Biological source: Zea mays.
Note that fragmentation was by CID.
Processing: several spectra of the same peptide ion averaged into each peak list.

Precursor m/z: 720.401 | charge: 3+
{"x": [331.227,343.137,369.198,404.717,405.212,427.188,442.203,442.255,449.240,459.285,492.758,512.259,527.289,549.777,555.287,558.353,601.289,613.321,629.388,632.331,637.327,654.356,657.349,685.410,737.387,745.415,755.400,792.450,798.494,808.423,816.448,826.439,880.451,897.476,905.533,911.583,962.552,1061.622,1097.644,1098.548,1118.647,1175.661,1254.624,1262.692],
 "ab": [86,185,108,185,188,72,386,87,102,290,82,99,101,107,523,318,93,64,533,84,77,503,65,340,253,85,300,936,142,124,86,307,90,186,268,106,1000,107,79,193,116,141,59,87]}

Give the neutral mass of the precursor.
From (m/z − 1.00728) × 3 we get 2158.181 Da.

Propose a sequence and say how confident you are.
PMNVLVTAASGGVGLYAVQLAK
Conf.: 0.99

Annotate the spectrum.
331.227 [y3] | 459.285 [y4] | 558.353 [y5] | 629.388 [y6] | 792.450 [y7] | 905.533 [y8] | 962.552 [y9] | 1061.622 [y10] | 1118.647 [y11] | 1175.661 [y12] | 1262.692 [y13] | 343.137 [b3] | 442.203 [b4] | 555.287 [b5] | 654.356 [b6] | 755.400 [b7] | 826.439 [b8] | 897.476 [b9] | 1098.548 [b12] | 1254.624 [b14] | 442.255 [y4-NH3] | 637.327 [b6-NH3] | 737.387 [b7-H2O] | 808.423 [b8-H2O] | 880.451 [b9-NH3] | 527.289 [a5] | 405.212 [int. GLYA]